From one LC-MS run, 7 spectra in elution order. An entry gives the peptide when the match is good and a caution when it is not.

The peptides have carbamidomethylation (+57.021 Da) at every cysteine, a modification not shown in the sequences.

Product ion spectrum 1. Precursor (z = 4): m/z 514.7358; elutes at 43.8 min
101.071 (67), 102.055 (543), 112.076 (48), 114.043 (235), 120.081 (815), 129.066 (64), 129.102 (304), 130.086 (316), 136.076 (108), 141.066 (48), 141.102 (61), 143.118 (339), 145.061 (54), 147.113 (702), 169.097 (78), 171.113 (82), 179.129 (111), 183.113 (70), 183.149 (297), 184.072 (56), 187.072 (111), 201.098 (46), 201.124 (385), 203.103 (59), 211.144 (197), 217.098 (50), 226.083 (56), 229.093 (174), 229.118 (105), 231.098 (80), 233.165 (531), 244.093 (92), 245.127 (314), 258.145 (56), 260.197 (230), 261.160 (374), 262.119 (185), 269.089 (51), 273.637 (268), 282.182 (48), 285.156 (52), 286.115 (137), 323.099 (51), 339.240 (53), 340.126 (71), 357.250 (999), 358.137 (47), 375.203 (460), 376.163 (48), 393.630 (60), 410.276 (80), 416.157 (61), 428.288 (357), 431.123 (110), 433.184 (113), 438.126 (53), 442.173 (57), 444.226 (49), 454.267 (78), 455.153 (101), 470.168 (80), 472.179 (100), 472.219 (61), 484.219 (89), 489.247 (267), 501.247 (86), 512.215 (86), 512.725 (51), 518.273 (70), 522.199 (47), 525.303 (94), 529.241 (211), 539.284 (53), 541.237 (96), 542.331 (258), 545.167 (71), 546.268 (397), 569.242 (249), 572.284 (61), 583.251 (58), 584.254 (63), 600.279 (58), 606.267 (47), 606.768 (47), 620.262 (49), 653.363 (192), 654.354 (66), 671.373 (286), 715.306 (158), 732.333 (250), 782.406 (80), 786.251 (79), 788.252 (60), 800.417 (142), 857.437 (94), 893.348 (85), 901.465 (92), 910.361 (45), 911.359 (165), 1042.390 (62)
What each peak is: -
Plausible peptides: unidentified

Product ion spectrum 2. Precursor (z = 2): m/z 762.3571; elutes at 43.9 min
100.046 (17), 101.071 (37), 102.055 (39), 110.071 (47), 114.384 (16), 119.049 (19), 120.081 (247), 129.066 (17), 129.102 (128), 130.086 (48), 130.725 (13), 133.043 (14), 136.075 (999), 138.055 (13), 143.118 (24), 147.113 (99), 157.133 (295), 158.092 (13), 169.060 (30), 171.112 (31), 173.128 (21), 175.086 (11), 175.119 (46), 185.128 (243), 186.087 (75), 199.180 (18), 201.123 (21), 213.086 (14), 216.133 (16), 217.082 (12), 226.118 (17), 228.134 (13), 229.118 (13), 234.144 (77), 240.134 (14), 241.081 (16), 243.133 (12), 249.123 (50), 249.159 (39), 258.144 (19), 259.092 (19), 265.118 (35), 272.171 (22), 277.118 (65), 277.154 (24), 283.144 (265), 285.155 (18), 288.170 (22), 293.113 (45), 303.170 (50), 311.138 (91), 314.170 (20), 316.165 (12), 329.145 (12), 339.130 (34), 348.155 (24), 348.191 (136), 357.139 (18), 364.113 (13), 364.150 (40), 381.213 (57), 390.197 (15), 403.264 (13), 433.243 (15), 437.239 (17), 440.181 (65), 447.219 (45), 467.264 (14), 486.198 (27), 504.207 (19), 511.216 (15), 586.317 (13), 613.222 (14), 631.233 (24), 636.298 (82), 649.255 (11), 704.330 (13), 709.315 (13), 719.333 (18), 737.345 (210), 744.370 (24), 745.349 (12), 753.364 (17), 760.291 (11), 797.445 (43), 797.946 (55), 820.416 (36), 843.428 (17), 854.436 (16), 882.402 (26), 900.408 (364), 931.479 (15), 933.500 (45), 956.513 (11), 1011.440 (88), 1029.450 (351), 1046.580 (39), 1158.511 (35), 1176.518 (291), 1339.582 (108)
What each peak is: 147.113 y_1 | 234.144 y_2 | 381.213 y_3 | 636.298 y_6 | 737.345 y_7 | 900.408 y_8 | 1029.450 y_9 | 1176.518 y_10 | 1339.582 y_11 | 185.128 b_2 | 348.191 b_3 | 129.102 y_1-H2O | 130.086 y_1-NH3 | 216.133 y_2-H2O | 719.333 y_7-H2O | 882.402 y_8-H2O | 1011.440 y_9-H2O | 1158.511 y_10-H2O | 157.133 a_2 | 249.123 int TF | 249.159 int LY-CO | 265.118 int YT | 277.118 int FE | 277.154 int LY | 283.144 int YF-CO | 293.113 int EY | 311.138 int YF | 357.139 int TD(-h2o)GT | 440.181 int YFE | 102.055 imm E | 120.081 imm F | 136.075 imm Y
Plausible peptides:
- ALYFEYTD(-h2o)GTFSK - tentative
- ALYFEYTDGT(-h2o)FSK - tentative
Same sequence; the site is what is uncertain.
Taxon: Mus musculus

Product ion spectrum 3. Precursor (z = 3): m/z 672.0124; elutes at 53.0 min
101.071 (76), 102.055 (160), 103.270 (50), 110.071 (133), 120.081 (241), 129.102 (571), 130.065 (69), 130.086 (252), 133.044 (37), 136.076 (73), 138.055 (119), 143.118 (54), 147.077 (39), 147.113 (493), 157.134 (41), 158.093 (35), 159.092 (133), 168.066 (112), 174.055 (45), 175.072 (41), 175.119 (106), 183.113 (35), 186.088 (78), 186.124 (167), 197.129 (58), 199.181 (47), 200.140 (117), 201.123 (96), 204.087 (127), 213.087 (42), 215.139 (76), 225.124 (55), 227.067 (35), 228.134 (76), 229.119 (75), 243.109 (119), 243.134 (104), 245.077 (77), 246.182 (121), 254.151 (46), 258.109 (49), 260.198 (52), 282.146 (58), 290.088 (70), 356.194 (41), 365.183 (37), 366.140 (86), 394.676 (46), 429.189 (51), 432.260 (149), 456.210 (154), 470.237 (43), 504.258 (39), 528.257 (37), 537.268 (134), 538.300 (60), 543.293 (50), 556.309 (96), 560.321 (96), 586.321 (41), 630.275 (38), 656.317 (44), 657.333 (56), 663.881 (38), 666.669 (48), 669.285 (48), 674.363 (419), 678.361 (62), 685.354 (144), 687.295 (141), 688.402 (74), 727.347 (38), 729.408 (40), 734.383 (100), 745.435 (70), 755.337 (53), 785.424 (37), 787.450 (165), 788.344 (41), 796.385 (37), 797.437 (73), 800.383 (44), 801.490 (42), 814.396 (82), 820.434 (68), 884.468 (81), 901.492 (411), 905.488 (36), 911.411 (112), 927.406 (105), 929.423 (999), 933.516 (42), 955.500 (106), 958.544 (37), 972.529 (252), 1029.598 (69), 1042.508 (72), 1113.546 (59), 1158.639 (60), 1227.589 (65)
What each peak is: 147.113 y_1 | 246.182 y_2 | 432.260 y_3 | 560.321 y_4 | 674.363 y_5 | 787.450 y_6 | 901.492 y_7 | 972.529 y_8 | 243.134 b_2 | 556.309 b_5 | 685.354 b_6 | 814.396 b_7 | 929.423 b_8 | 1042.508 b_9 | 1113.546 b_10 | 1227.589 b_11 | 129.102 y_1-H2O | 130.086 y_1-NH3 | 543.293 y_4-NH3 | 657.333 y_5-NH3 | 884.468 y_7-NH3 | 955.500 y_8-NH3 | 225.124 b_2-H2O | 282.146 b_3-H2O | 538.300 b_5-H2O | 796.385 b_7-H2O | 911.411 b_8-H2O | 456.210 b_8-H2O(2+) | 215.139 a_2 | 158.093 int AN-CO | 186.088 int AN | 186.124 int GK | 200.140 int NI-CO | 201.123 int DL-CO | 227.067 int ED-H2O | 228.134 int NI | 229.119 int DL | 243.109 int NQ | 245.077 int ED | 258.109 int QE | 356.194 int INQ | 429.189 int NQW | 470.237 int NINQ | 528.257 int NQWV | 101.071 imm Q | 102.055 imm E | 159.092 imm W
Plausible peptides:
- (fo)-LTGKQEEDLANINQWVK - fairly confident
- LT(fo)GKQEEDLANINQWVK - doubtful
Same sequence; the site is what is uncertain.
Mods: formylation on the N-terminus | Intensity explained: 66% | Bonds covered: 13 of 16 | Taxon: Mus musculus

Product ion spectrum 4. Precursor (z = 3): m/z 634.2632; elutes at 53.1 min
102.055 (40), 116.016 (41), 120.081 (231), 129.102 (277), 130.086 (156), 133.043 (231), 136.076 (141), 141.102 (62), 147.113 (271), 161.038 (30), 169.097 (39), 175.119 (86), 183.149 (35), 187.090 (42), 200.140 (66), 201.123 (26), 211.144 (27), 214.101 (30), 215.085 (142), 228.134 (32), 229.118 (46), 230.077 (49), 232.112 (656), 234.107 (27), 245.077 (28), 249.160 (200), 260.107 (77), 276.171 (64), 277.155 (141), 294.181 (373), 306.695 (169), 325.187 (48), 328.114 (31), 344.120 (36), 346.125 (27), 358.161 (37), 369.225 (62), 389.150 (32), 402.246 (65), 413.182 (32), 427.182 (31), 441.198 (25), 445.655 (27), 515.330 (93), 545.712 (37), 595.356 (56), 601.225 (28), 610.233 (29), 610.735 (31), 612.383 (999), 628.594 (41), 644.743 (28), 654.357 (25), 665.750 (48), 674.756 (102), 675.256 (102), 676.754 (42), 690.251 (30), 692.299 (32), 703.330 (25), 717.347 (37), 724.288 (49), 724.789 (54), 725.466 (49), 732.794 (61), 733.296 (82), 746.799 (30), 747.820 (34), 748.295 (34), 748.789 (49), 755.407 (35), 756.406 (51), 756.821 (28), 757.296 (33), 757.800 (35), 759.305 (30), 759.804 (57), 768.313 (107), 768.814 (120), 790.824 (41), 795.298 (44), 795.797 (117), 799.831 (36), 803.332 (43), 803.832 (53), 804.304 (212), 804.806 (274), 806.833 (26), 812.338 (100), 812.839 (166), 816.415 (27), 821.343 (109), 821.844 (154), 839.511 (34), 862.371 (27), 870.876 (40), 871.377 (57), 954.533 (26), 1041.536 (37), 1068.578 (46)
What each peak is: 147.113 y_1 | 294.181 y_2 | 756.821 y_12(2+) | 821.343 y_13(2+) | 870.876 y_14(2+) | 260.107 b_2 | 389.150 b_3 | 129.102 y_1-H2O | 130.086 y_1-NH3 | 276.171 y_2-H2O | 277.155 y_2-NH3 | 747.820 y_12-H2O(2+) | 812.338 y_13-H2O(2+) | 862.371 y_14-NH3(2+) | 133.043 a_1 | 232.112 a_2 | 628.594 prec-NH3(3+) | 102.055 imm E | 120.081 imm F | 812.839 y_13-H2O(2+) M+1 | 821.844 y_13(2+) M+1 | 871.377 y_14(2+) M+1
Plausible peptides:
- CVEEFQSLTSCLDFK and a calcium ion in place of two protons (+37.947 Da), position not fixed by the fragments - doubtful

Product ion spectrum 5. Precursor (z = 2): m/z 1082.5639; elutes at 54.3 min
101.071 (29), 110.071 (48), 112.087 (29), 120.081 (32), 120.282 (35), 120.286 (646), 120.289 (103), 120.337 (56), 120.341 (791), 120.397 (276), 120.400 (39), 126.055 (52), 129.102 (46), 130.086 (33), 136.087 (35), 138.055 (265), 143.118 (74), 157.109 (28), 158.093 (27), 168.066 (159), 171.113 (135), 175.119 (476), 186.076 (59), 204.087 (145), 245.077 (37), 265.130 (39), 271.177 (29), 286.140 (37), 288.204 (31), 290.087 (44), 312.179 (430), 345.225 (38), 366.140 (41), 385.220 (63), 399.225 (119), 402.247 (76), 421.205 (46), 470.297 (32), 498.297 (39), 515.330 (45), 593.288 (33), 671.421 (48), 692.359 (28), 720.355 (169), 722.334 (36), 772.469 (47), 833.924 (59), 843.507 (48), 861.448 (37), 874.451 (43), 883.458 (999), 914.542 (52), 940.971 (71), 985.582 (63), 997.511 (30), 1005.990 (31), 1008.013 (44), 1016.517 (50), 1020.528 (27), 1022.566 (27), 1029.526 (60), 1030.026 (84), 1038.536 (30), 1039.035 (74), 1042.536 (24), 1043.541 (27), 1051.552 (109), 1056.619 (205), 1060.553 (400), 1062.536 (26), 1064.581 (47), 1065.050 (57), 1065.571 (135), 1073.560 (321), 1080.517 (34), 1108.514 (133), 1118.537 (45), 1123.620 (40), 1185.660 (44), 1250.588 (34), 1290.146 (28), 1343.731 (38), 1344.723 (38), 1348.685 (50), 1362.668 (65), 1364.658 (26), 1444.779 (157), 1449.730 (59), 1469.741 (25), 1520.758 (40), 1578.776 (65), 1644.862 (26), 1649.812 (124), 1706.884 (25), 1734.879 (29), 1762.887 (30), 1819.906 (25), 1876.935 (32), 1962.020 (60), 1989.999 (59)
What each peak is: -
Plausible peptides: no confident match

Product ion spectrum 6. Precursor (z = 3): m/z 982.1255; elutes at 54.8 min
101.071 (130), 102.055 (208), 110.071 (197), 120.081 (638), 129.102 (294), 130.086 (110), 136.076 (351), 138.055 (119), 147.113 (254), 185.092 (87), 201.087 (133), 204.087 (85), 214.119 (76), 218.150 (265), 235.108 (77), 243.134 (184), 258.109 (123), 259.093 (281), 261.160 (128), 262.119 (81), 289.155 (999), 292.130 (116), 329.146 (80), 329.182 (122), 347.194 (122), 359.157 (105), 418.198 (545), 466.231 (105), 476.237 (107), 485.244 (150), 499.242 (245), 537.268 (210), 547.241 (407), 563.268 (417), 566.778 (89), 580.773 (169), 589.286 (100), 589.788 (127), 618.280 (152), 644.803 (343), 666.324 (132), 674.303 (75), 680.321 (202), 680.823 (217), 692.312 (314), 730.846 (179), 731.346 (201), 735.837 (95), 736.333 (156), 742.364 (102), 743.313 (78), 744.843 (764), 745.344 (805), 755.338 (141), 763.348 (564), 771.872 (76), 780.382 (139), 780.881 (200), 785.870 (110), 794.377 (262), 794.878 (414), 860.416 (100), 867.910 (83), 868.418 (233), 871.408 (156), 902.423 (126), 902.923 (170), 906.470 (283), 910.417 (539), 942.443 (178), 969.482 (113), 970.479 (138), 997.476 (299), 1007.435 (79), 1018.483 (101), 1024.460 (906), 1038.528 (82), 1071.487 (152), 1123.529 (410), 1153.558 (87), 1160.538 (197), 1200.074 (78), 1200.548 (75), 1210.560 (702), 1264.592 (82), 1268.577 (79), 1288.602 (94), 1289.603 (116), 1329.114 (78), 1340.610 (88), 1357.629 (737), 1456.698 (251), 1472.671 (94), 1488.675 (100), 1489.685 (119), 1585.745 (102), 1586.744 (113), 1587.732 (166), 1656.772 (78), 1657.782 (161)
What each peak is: 147.113 y_1 | 218.150 y_2 | 347.194 y_3 | 476.237 y_4 | 563.268 y_5 | 692.312 y_6 | 763.348 y_7 | 910.417 y_8 | 1024.460 y_9 | 1123.529 y_10 | 1210.560 y_11 | 1357.629 y_12 | 1456.698 y_13 | 1585.745 y_14 | 1656.772 y_15 | 289.155 b_2 | 418.198 b_3 | 547.241 b_4 | 618.280 b_5 | 860.416 b_7 | 997.476 b_8 | 499.242 b_8(2+) | 1160.538 b_9 | 580.773 b_9(2+) | 1288.602 b_10 | 644.803 b_10(2+) | 680.321 b_11(2+) | 1488.675 b_12 | 744.843 b_12(2+) | 794.377 b_13(2+) | 867.910 b_14(2+) | 129.102 y_1-H2O | 130.086 y_1-NH3 | 329.182 y_3-H2O | 674.303 y_6-H2O | 745.344 y_7-H2O | 1007.435 y_9-NH3 | 1340.610 y_12-NH3 | 735.837 b_12-H2O(2+) | 736.333 b_12-NH3(2+) | 785.870 b_13-NH3(2+) | 902.423 b_15-H2O(2+) | 261.160 a_2 | 969.482 a_8 | 201.087 int EA | 214.119 int VN | 235.108 int FS | 243.134 int LE | 259.093 int EE | 262.119 int NF | 292.130 int YQ | 329.146 int QAE | 101.071 imm Q | 102.055 imm E | 110.071 imm H | 120.081 imm F | 136.076 imm Y | 680.823 b_11(2+) M+1 | 794.878 b_13(2+) M+1 | 902.923 b_15-H2O(2+) M+1 | 970.479 a_8 M+1 | 1289.603 b_10 M+1 | 1489.685 b_12 M+1 | 1586.744 y_14 M+1
Plausible peptides:
- (fo)-FLEEAKNHYQAEVFSVNFAESEEAK - fairly confident
Mods: formylation on the N-terminus | Intensity explained: 78% | Bonds covered: 22 of 24 | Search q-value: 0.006

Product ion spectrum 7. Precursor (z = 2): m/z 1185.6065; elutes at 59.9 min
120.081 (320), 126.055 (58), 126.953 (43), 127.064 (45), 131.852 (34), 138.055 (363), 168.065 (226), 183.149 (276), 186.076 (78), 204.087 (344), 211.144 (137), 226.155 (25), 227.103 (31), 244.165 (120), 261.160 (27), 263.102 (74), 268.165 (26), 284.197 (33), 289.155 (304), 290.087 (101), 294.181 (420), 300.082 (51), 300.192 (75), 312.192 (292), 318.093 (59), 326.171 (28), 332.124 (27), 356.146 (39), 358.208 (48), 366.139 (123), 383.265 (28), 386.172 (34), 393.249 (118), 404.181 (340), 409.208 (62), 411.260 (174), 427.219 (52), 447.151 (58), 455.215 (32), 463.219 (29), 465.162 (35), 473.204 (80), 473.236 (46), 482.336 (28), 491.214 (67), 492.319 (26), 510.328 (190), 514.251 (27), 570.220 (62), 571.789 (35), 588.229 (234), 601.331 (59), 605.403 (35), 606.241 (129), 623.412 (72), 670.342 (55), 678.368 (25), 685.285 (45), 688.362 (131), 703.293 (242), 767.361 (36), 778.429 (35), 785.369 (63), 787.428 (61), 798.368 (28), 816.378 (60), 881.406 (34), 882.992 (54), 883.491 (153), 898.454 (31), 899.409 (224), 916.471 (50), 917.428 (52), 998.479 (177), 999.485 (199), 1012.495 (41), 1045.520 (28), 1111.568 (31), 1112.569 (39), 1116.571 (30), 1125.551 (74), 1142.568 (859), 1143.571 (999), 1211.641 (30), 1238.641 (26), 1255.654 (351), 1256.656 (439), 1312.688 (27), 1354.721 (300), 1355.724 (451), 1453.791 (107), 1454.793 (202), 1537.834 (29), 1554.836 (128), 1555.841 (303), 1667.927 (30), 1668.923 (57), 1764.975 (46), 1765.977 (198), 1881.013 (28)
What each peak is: 244.165 y_2 | 358.208 y_3 | 473.236 y_4 | 601.331 y_5 | 688.362 y_6 | 787.428 y_7 | 916.471 y_8 | 1045.520 y_9 | 1142.568 y_10 | 571.789 y_10(2+) | 1255.654 y_11 | 1354.721 y_12 | 1453.791 y_13 | 1554.836 y_14 | 1667.927 y_15 | 1764.975 y_16 | 882.992 y_16(2+) | 289.155 b_2 | 404.181 b_3 | 491.214 b_4 | 606.241 b_5 | 703.293 b_6 | 816.378 b_7 | 917.428 b_8 | 226.155 y_2-H2O | 898.454 y_8-H2O | 1125.551 y_10-NH3 | 386.172 b_3-H2O | 473.204 b_4-H2O | 588.229 b_5-H2O | 685.285 b_6-H2O | 798.368 b_7-H2O | 899.409 b_8-H2O | 998.479 b_9-H2O | 261.160 a_2 | 463.219 a_4 | 183.149 int PI-CO | 211.144 int PI | 227.103 int PE | 263.102 int FD | 294.181 int PIT-H2O | 300.082 int DSD-H2O | 300.192 int TVV | 312.192 int PIT | 318.093 int DSD | 326.171 int DPI | 356.146 int PEE | 411.260 int PITV | 427.219 int DPIT | 455.215 int PEEV | 465.162 int FDSD | 510.328 int PITVV | 623.412 int PITVVL | 670.342 int PEEVSK | 120.081 imm F | 999.485 b_9-H2O M+1 | 1143.571 y_10 M+1 | 1256.656 y_11 M+1 | 1355.724 y_12 M+1 | 1668.923 y_15 M+1
Plausible peptides:
- (fo)-LFDSDPITVVLPEEVSKDNPK - fairly confident
Mods: formylation on the N-terminus | Intensity explained: 74% | Bonds covered: 18 of 20 | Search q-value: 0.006 | Taxon: Mus musculus

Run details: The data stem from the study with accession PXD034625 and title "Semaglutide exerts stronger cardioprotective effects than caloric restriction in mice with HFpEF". The sample material stems from Mus musculus. Conditions of this sample: material: blood plasma. The peptides come from proteins digested with trypsin. Ion dissociation was performed by HCD.